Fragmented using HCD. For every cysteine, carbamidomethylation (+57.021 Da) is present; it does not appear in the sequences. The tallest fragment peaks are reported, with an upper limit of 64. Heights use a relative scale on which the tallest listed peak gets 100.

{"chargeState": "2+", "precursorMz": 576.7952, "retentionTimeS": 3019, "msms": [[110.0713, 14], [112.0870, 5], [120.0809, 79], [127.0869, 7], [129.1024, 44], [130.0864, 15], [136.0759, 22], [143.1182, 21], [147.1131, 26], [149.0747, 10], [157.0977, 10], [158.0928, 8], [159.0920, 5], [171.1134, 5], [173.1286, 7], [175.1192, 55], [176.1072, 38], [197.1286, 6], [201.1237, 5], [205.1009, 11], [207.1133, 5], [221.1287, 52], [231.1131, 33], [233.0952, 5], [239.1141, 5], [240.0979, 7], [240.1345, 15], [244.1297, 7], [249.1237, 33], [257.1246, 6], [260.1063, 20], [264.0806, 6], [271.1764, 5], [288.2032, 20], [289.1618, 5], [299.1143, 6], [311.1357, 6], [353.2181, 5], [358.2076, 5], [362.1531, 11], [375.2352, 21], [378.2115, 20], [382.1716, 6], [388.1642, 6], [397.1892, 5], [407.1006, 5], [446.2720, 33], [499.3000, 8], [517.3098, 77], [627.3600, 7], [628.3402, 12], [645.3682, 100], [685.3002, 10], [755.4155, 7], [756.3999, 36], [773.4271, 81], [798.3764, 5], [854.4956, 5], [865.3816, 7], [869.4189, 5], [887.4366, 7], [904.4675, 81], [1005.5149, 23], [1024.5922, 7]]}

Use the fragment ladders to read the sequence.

Precursor (2+) at m/z 576.7952: neutral mass 1151.576 Da.

Starting from water plus a proton (19.018), the y series reads from the C-terminus:
y1 175.1192: +156.1014 = R
y2 288.2032: +113.0840 = L/I
y3 375.2352: +87.0320 = S
y4 446.2720: +71.0368 = A
y5 517.3098: +71.0378 = A
y6 645.3682: +128.0584 = Q
y7 773.4271: +128.0589 = Q
y8 904.4675: +131.0404 = M
y9 1005.5149: +101.0474 = T
Delta mass, final y ion to intact peptide (MH+): 147.07 = F

From a start of one proton (1.007), the b ions read from the N-terminal end:
b2 249.1237: +248.1164 = a gap that may be F + T (this step gives no order)
b? 865.3816: +616.2579 = a gap, left open
Whole peptide (MH+, less water) minus the last b ion: 269.19 = a gap that may be L/I + R (this step gives no order)

Record: peptide FTMQQAASLR, matched; mass 1151.576 Da, calculated. Caveat: nothing in these steps tells L from I.

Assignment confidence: 0.99
Peak labels: y6 = 645.3682; y8 = 904.4675; y7 = 773.4271; imm F = 120.0809; y5 = 517.3098; y1 = 175.1192; a2 = 221.1287; y7-NH3 = 756.3999; y4 = 446.2720; b2-H2O = 231.1131; b2 = 249.1237; y9 = 1005.5149; y3 = 375.2352; y7-H2O^2+ = 378.2115; int MQ = 260.1063; y2 = 288.2032; y6-NH3 = 628.3402; int TM-CO = 205.1009; b3-H2O = 362.1531; y5-H2O = 499.3000; y1-NH3 = 158.0928; int SL-CO = 173.1286; y8-NH3 = 887.4366; y6-H2O = 627.3600; b8 = 865.3816; y7-H2O = 755.4155; int QQ = 257.1246; int MQQ = 388.1642; int SL = 201.1237; imm R-NH3 = 112.0870; y3-NH3 = 358.2076; y2-NH3 = 271.1764; int TM = 233.0952